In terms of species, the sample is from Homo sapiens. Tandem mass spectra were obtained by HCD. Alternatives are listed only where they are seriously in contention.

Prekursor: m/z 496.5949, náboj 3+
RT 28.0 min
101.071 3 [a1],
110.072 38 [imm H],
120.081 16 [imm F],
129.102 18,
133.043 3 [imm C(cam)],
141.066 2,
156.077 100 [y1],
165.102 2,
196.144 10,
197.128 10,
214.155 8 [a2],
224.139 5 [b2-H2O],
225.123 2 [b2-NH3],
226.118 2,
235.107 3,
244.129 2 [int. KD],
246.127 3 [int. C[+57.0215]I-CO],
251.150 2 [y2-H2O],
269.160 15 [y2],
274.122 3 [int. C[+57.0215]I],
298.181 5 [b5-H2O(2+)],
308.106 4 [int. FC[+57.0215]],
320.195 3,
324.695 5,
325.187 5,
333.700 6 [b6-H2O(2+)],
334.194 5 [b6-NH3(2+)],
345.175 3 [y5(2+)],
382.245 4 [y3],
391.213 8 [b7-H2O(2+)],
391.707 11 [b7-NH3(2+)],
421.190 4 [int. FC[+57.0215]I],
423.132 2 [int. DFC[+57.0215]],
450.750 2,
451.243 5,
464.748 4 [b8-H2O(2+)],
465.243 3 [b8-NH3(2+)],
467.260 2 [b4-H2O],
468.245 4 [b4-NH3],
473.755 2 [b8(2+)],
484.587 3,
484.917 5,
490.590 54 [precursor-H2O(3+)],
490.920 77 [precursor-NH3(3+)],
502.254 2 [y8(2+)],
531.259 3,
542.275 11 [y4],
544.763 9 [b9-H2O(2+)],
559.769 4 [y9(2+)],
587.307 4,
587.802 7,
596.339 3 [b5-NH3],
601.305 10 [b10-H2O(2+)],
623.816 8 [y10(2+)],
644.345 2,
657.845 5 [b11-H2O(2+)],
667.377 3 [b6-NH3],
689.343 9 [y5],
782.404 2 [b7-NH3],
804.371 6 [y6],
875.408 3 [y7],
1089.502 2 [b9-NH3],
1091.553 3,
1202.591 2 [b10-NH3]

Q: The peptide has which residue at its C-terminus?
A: Histidine, H.

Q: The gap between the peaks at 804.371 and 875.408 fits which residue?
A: The gap comes to 71.037. The residue that fits is alanine (A), residue mass 71.037.

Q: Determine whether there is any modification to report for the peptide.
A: Yes, carbamidomethylation on C9.

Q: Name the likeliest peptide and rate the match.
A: {"QLKDKADFC[+57.0215]IIH": "99%"}

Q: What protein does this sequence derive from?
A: Myosin-10 (MYH10, P35580), residues 568 to 579 (not unique: other genes encoding it, 1).